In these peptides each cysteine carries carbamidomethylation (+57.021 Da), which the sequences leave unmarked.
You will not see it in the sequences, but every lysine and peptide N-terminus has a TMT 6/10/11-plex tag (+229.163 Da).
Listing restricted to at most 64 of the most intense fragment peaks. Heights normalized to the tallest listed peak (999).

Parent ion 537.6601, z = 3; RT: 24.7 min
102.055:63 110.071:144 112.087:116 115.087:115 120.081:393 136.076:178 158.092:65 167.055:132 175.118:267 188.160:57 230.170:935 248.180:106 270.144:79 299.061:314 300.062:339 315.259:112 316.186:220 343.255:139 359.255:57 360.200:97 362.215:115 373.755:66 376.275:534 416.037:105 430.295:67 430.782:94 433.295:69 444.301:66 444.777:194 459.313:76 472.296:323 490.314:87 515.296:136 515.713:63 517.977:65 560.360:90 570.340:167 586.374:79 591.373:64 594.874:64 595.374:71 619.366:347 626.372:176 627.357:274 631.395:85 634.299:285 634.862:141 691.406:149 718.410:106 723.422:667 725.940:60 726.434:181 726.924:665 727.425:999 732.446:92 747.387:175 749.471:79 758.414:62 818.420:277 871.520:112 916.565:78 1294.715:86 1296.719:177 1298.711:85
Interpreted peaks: imm(E) = 102.055; imm(R-NH3) = 112.087; imm(F) = 120.081; imm(Y) = 136.076; intact tag = 230.170; a1+ = 315.259; b1+ = 343.255; y4++ = 362.215; y1+ = 376.275; a2+ = 444.301; b5++ = 444.777; b2+ = 472.296; y7++ = 570.340; a3+ = 591.373; b3+ = 619.366; y3+ = 626.372; y8++ = 634.862; y4+ = 723.422; b4+ = 732.446; b5-NH3+ = 871.520
Assignment: IEFLRPSYK
Estimated confidence: 0.99
PTMs: only the fixed ones
Elemental formula: C71[13C]8H125N15[15N]2O18
Bond coverage: 7 of 8
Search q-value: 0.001
Observed mass: 1609.958 Da

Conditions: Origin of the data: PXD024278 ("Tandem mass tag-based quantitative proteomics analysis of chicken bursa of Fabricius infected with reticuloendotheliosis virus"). Species: Gallus gallus. Experimental condition: strain: specific-pathogen-free chicken; material: bursa of Fabricius; fraction: 8. Cleavage enzyme: trypsin. For these measurements the instrument was Q Exactive Plus and fragmentation was done by HCD.